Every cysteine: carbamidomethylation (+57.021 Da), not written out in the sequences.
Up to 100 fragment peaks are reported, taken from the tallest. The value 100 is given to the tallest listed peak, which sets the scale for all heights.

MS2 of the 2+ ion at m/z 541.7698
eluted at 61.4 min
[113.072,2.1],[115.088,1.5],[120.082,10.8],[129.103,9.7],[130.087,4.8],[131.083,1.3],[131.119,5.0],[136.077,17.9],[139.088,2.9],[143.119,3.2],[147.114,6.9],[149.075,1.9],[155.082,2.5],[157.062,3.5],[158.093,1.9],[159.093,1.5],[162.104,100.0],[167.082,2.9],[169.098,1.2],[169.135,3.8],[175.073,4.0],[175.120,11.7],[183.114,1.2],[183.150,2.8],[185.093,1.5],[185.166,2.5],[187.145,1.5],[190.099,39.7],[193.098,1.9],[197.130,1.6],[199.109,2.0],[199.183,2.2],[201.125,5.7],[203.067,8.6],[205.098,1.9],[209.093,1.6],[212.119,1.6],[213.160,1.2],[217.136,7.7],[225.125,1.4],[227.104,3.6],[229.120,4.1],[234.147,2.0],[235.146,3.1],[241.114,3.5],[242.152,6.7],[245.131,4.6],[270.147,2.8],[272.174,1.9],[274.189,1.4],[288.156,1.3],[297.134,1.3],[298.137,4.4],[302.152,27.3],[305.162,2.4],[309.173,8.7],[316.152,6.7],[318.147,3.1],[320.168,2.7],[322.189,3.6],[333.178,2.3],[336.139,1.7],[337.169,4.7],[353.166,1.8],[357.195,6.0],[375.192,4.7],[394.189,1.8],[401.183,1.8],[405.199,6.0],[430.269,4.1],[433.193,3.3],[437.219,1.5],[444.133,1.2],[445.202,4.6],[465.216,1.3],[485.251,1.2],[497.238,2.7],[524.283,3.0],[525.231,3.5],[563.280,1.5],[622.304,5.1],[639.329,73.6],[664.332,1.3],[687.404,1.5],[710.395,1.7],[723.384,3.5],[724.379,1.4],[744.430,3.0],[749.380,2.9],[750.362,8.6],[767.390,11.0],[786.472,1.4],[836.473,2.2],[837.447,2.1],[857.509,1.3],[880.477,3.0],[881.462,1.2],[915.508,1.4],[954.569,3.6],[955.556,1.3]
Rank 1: SDIQPGYFR
Confidence: 99%
Formula: C49H71N13O15; Intensity explained: 31%; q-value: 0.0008; Species: Bombyx mori; Neutral mass: 1081.525 Da; Order not shown by the fragments: S1-D2, P5-G6
Ions assigned: 120.082 [immonium F], 136.077 [immonium Y], 158.093 [y1-NH3], 175.073 [a2], 175.120 [y1], 203.067 [b2], 288.156 [a3], 305.162 [y2-NH3], 316.152 [b3], 318.147 [int PGY], 320.168 [y5++], 322.189 [y2], 465.216 [int PGYF], 485.251 [y3], 622.304 [y5-NH3], 639.329 [y5], 750.362 [y6-NH3], 767.390 [y6], 880.477 [y7]

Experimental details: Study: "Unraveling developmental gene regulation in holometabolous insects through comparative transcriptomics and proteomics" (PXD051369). Organism(s): Bombyx mori. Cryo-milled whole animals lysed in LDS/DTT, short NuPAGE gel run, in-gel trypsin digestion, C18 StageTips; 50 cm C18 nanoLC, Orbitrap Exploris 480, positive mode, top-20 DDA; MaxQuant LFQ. Experimental condition: material: whole animal; time: egg, freshly laid (white); stage: egg. enzyme=trypsin. Instrument used: Orbitrap Exploris 480. Fragmentation used: HCD.